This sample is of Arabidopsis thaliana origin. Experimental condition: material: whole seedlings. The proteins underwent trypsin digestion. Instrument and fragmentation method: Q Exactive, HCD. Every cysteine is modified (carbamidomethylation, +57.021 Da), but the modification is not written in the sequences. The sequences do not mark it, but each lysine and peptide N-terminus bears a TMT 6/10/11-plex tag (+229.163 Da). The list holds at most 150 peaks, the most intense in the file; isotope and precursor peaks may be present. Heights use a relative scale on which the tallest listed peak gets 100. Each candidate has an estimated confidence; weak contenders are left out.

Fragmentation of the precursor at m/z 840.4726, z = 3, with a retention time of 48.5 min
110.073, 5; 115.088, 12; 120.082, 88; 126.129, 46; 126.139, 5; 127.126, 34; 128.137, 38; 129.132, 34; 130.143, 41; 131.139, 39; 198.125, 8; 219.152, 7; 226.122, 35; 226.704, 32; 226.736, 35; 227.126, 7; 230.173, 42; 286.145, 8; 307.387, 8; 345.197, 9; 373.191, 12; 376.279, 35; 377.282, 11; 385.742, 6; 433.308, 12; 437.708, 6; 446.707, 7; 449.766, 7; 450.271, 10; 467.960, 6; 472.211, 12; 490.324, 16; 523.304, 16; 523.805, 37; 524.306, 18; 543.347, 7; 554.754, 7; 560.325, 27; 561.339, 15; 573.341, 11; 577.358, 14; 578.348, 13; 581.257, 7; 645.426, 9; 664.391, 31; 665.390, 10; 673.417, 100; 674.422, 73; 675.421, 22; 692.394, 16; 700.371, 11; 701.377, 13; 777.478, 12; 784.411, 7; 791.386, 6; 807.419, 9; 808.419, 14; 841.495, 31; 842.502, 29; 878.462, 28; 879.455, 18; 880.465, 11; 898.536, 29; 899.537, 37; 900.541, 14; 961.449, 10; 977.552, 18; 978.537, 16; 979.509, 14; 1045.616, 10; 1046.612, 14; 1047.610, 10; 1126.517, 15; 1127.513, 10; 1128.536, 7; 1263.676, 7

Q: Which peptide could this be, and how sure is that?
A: TTQIPQFVLDAVVADNSDK
Estimated probability: 99%

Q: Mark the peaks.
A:
F immonium	120.082
reporter	126.129
reporter	127.126
reporter	128.137
reporter	129.132
reporter	130.143
reporter	131.139
cleaved tag	230.173
int DAV	286.145
int PQF	373.191
y1	376.279
y1 isotope	377.282
b3	560.325
b3 isotope	561.339
y3	578.348
a4	645.426
b4	673.417
b4 isotope	674.422
b4 2nd isotope	675.421
y4	692.394
int PQFVLD	700.371
y5	807.419
y6	878.462
y6 isotope	879.455
y6 2nd isotope	880.465
b6	898.536
y7	977.552
b7	1045.616

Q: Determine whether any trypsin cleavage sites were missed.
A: Missed sites: 0.

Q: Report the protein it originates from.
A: Probable pre-mRNA-splicing factor ATP-dependent RNA helicase DEAH3 (At2g47250, O22899), residues 95 to 113 (other genes whose proteins hold it: 2).

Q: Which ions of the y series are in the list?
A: y1, y3, y4, y5, y6 and y7.

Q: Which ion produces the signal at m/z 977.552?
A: The peak at m/z 977.552 is the ion y7, which here means the last 7 residues (VADNSDK), charge 1+.